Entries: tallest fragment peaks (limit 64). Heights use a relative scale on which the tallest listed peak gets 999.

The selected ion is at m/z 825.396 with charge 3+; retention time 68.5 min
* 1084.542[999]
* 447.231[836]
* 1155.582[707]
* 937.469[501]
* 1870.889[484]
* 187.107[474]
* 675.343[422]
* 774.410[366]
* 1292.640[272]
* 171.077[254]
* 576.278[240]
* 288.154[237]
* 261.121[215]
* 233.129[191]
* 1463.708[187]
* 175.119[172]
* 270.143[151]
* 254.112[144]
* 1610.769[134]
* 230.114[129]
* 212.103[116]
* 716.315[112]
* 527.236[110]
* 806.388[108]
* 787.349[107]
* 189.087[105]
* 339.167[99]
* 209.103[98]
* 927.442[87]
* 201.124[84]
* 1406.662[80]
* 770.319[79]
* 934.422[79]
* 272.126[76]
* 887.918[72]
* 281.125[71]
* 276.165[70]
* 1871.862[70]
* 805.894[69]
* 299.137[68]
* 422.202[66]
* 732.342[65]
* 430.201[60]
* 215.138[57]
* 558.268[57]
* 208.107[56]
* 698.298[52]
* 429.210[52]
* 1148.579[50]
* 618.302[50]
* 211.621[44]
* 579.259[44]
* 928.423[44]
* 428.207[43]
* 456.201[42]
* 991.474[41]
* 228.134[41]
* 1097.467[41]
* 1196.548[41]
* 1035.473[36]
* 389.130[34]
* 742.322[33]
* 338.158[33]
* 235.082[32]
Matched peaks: y1 +R 175.119 | y4 +GTN 447.231 | y5 +E 576.278 | y6 +V 675.343 | y7 +V 774.410 | y8 +Y 937.469 | y9 +F 1084.542 | y10 +A 1155.582 | y11 +H 1292.640 | y13 +GN 1463.708 | y14 +F 1610.769 | y14++ 805.894 | y16 +PY 1870.889 | b2 +SV 187.107 | b3 +T 288.154 | y4-NH3 430.201 | y5-H2O 558.268 | y16-NH3++ 927.442 | y17-NH3++ 991.474 | b3-H2O 270.143 | internal TS-H2O 171.077 | internal TS 189.087 | internal VT 201.124 | internal HA 209.103 | internal TQ-H2O 212.103 | internal TQ 230.114 | internal PY-CO 233.129 | internal PY 261.121 | internal FGNH 456.201 | internal PYFGN 579.259 | internal PYFGNH 716.315
Likeliest peptide: SVTSTQPYFGNHAFYVVEGTNR, 99%
Elemental formula: C111H160N30O35; Calculated monoisotopic mass: 2473.1662 Da; Bonds covered: 14 of 21; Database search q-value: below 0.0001; Source protein: Peptidase propeptide and YPEB domain protein (BG04_3690, A0A0B6ANJ4); Position in protein: 50-71

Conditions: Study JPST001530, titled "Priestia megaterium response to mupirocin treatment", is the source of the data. Material from Priestia megaterium NBRC 15308 = ATCC 14581 was analysed. Sample details: strain: NBRC 15308 (ATCC 14581). The enzyme used for digestion was trypsin. Acquired on Q Exactive.